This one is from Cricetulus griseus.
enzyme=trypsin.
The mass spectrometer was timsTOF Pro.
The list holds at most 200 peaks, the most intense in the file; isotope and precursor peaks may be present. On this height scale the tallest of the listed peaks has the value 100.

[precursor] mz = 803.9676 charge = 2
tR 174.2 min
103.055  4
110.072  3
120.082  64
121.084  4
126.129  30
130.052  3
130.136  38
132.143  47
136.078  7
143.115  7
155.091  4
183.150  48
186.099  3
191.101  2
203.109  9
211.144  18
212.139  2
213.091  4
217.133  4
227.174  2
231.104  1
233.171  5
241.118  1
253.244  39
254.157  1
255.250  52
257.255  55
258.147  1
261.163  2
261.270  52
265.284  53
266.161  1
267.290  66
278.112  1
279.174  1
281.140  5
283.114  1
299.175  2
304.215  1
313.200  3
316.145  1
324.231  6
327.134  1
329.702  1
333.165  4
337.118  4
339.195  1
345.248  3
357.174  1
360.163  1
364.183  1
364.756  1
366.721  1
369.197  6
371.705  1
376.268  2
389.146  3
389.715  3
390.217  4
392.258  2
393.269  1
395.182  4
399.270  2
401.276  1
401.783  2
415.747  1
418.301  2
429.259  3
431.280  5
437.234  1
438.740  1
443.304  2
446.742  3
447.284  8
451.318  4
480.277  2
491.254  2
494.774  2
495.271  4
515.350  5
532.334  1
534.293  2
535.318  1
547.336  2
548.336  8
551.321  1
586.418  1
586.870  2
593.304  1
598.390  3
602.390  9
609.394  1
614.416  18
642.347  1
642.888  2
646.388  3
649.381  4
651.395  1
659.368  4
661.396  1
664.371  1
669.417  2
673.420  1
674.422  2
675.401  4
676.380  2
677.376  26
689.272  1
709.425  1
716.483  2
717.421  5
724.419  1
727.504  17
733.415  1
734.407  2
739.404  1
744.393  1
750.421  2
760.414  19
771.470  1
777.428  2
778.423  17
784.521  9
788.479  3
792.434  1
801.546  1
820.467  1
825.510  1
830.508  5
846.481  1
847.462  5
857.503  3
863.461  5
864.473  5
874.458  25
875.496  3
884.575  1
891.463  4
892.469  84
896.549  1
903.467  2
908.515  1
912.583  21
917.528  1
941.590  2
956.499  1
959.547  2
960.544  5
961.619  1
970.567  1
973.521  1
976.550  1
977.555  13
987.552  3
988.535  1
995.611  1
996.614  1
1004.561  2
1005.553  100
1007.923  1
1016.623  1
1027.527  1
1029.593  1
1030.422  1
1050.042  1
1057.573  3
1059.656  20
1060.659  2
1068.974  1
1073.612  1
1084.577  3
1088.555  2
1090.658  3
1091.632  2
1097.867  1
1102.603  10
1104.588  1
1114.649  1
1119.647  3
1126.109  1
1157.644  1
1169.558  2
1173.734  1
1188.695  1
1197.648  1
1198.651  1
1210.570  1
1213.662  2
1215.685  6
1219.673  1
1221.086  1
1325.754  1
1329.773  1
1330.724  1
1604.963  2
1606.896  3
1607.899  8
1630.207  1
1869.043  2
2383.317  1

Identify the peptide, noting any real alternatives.
(tmtpro)-AATETNLPLLFL
How sure: 0.99

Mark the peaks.
mz,ion
279.17,y2
392.26,y3
602.39,y5
447.28,b2
548.34,b3
677.38,b4
778.42,b5
892.47,b6
1005.55,b7
1102.60,b8
1215.69,b9
659.37,b4-H2O
760.41,b5-H2O
874.46,b6-H2O
987.55,b7-H2O
988.54,b7-NH3
649.38,a4
864.47,a6
977.56,a7
120.08,F immonium
126.13,reporter
130.14,reporter
132.14,reporter
121.08,F immonium isotope

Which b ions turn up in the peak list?
b2, b3, b4, b5, b6, b7, b8 and b9.

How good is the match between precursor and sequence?
The error is -6.0 ppm relative to the theoretical m/z of 803.9724.